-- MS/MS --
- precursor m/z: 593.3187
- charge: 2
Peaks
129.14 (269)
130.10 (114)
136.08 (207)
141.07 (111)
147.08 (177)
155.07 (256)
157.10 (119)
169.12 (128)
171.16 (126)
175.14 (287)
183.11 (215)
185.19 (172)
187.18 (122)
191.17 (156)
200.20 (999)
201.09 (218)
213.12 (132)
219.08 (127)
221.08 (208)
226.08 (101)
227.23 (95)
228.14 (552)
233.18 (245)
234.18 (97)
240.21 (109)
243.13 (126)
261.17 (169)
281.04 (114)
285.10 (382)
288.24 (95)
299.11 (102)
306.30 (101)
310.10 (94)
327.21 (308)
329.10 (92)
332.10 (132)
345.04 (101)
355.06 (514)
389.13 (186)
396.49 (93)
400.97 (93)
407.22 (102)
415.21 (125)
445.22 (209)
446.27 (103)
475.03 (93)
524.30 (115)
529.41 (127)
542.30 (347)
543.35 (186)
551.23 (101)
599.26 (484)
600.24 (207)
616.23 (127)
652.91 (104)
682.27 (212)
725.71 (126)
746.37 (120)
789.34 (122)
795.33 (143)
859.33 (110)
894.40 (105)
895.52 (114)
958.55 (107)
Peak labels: {"129.14": "y1-H2O+", "147.08": "y1+", "200.20": "a2+", "228.14": "b2+", "299.11": "a3+", "310.10": "b3-NH3+", "327.21": "b3+", "445.22": "y5+", "524.30": "y6-H2O+", "542.30": "y6+", "599.26": "y7+", "600.24": "y7+ 13C", "746.37": "y8+", "859.33": "y9+", "895.52": "b9+", "958.55": "y10+"}
Best hit: NIVLM[+15.9949]GPPGSGK, probability 0.99
Molecular formula: C51H88N14O16S; Calculated mass: 1184.6223 Da; Explained intensity: 37%; Source protein: Threonine synthase-like 1 (Thnsl1, Q8BH55); Protein positions: 57-68; Protein's organism: Mus musculus; Order taken from the database: N1-I2, P8-G9, S10-G11

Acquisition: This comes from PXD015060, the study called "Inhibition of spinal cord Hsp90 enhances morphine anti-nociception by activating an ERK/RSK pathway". Material from Mus musculus was analysed. Recorded for this sample: material: spinal cord lysate; extract: SDS-PAGE gel slice, in-gel trypsin digest. The mass spectrometer used for acquisition was Orbitrap Fusion Lumos. Expect fragment mass errors of up to 0.5 m/z.